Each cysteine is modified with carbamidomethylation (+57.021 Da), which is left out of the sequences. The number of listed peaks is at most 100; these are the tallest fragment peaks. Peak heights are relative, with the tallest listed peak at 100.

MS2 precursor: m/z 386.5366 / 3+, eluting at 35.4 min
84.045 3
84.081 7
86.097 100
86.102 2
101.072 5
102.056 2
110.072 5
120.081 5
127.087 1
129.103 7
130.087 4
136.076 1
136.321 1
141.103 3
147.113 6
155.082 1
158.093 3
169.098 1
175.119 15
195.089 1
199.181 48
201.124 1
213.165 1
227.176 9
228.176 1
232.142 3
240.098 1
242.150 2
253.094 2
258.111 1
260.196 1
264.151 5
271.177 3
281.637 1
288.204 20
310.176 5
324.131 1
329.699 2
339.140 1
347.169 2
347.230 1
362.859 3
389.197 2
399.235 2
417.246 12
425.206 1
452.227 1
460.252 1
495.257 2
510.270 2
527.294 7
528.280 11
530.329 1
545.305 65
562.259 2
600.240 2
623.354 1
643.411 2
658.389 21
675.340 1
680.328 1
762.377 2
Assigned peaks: 84.081 = imm. K-NH3; 86.097 = imm. L/I; 110.072 = imm. H; 129.103 = y1-H2O; 130.087 = y1-NH3; 136.076 = imm. Y; 141.103 = a2; 147.113 = y1; 169.098 = b2; 281.637 = y4(2+); 310.176 = y2; 362.859 = y10(3+); 425.206 = y3; 495.257 = y9(2+); 562.259 = y4; 675.340 = y5; 762.377 = y6
First choice: APGGLSLHDYK 0.99
Modified residues: none
Formula: C52H80N14O16
Precursor mass error: +0.3 ppm
Matched intensity: 35%
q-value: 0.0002
Source protein: Transcription factor JunB (JUNB, P17275)
Residues: 23-33
Likely interfering peptide: GHEEFPLDGR, 3+, precursor 386.18. Ions: 175.119 = y1; 195.089 = b2; 232.142 = y2; 324.131 = b3; 347.169 = y3; 460.252 = y4; 600.240 = b5

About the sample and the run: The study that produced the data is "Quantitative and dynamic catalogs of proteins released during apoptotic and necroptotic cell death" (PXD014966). The origin of the sample is Homo sapiens. Experimental condition: time: 1 h; method: label-free. The proteins had been digested by trypsin. Fragmented using HCD.